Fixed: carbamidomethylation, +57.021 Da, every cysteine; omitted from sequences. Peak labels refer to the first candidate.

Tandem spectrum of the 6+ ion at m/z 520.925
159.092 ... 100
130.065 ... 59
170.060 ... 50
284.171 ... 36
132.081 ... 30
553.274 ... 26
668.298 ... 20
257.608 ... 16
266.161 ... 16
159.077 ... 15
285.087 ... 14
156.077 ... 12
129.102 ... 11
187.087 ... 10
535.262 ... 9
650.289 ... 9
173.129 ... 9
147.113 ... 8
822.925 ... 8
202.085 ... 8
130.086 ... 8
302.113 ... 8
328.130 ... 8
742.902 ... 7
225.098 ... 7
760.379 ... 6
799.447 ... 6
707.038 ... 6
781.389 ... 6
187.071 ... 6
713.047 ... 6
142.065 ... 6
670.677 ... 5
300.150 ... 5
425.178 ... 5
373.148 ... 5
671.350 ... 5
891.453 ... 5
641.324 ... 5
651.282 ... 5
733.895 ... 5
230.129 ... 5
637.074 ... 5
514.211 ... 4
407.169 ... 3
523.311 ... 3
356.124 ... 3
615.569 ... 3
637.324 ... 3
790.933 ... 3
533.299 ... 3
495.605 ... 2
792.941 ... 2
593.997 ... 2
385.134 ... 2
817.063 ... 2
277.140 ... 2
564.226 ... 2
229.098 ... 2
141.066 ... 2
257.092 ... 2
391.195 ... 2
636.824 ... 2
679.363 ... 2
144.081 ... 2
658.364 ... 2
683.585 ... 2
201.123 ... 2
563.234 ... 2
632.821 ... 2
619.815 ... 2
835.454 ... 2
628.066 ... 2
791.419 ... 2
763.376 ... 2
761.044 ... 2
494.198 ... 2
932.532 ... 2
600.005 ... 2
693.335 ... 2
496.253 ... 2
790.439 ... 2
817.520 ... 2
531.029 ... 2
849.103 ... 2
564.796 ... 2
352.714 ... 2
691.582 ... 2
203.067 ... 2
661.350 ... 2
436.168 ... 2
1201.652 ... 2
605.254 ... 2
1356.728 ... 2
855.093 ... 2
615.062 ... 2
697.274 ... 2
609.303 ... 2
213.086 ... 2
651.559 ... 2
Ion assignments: 147.113 is y1+ +K, 284.171 is y2+ +H, 496.253 is y4+ +PD, 553.274 is y5+ +G, 277.140 is y5++, 668.298 is y6+ +D, 781.389 is y7+ +I, 391.195 is y7++, 564.796 is y10++ +PLH, 742.902 is y13++ +SLR, 495.605 is y13+++, 799.447 is y14++ +L, 533.299 is y14+++, 600.005 is y16+++ +SL, 713.047 is y19+++ +HSD, 302.113 is b2+ +WD, 373.148 is b3+ +A, 129.102 is y1-H2O+, 130.086 is y1-NH3+, 266.161 is y2-H2O+, 535.262 is y5-H2O+, 650.289 is y6-H2O+, 651.282 is y6-NH3+, 763.376 is y7-H2O+, 733.895 is y13-H2O++, 790.439 is y14-H2O++, 790.933 is y14-NH3++, 385.134 is internal-DGPD, 407.169 is internal-GPDH, 159.092 is Imm-W
Best candidate: WDAWSNSHHSDSLLSLRPLHIDGPDHK, 0.99
Mods: none
Cleavages seen: 13 of 26
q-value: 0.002
Organism: Bos taurus
Order not fixed by the main ion series: W1-D2, W4-H8, H9-D11, S12-L13, S15-R17, P18-H20, P24-D25

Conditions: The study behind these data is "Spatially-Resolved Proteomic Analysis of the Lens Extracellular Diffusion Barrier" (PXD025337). Material from Bos taurus was analysed. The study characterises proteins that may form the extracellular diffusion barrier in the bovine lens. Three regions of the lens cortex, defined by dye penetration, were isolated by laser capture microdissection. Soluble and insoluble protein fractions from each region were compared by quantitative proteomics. Enzyme: trypsin. The instrument in this experiment was Q Exactive Plus; ions were fragmented by HCD.